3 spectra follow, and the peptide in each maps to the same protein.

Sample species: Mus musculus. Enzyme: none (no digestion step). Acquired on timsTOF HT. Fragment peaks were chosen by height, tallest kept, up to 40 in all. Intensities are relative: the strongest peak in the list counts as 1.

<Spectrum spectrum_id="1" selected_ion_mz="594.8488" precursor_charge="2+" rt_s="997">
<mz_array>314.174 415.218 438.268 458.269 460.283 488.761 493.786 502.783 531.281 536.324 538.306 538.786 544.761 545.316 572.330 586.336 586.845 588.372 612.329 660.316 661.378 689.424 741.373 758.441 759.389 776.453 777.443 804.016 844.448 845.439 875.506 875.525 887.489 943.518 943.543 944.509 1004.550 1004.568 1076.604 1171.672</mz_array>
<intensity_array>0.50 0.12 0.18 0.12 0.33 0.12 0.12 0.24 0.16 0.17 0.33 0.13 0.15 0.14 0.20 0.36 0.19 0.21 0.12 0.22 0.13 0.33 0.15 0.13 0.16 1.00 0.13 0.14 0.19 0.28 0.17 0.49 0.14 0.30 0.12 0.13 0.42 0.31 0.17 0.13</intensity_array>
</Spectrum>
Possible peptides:
  IAEVSTKDVKV, confident, 99%
Labelled peaks:
314.174: b3
438.268: y8++
460.283: y4
493.786: y9-H2O++
502.783: y9++
538.306: y10++
586.336: p-NH3++
588.372: y5
689.424: y6
758.441: y7-H2O
776.453: y7
844.448: b8
875.525: y8
943.518: b9
1004.568: y9

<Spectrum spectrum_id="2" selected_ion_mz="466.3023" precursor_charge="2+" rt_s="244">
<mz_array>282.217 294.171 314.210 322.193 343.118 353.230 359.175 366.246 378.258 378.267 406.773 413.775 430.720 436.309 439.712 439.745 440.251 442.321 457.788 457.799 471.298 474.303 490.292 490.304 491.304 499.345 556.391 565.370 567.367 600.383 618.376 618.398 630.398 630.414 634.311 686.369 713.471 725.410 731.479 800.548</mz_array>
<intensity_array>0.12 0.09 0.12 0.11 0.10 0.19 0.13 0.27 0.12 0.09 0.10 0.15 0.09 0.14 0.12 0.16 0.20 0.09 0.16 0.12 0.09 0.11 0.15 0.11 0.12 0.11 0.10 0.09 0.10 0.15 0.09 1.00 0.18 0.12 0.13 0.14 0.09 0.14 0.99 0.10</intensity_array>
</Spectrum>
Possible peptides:
  SLIKKGKGT, confident, 99%
Labelled peaks:
314.210: b3
366.246: y7++
378.258: b7++
406.773: b8++
413.775: y8-H2O++
457.788: p-NH3++
490.304: y5
600.383: y6-H2O
618.398: y6
713.471: y7-H2O
731.479: y7

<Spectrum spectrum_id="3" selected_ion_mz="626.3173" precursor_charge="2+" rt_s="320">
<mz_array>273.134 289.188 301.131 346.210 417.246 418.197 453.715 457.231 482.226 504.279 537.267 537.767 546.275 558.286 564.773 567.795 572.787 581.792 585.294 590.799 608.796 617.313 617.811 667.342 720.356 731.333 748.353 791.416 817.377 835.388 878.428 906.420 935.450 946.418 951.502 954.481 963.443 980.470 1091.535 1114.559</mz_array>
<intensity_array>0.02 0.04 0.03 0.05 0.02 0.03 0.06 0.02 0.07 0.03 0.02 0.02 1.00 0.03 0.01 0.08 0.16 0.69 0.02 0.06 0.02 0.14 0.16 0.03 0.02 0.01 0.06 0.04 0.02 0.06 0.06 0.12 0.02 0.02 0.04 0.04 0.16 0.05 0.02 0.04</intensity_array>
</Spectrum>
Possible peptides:
  HYRQYSAGKAA, confident, 99%
Labelled peaks:
273.134: a2
289.188: y3
301.131: b2
346.210: y4
417.246: y5
418.197: b6++
453.715: b7++
457.231: b3
482.226: b8++
504.279: y6
537.267: b9-H2O++
546.275: b9++
572.787: b10-H2O++
581.792: b10++
585.294: b4
617.313: p-H2O++
617.811: p-H2O++ iso1
667.342: y7
720.356: a5
731.333: b5-NH3
748.353: b5
817.377: b6-H2O
835.388: b6
878.428: a7
906.420: b7
935.450: a8
946.418: b8-NH3
951.502: y9
963.443: b8
1091.535: b9
1114.559: y10

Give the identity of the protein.
Carbamoyl-phosphate synthase [ammonia], mitochondrial (Cps1, Q8C196).

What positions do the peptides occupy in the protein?
IAEVSTKDVKV (201-211), SLIKKGKGT (396-404), HYRQYSAGKAA (1490-1500).

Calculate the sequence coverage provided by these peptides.
Covered: 31 of 1500 residues = 2%.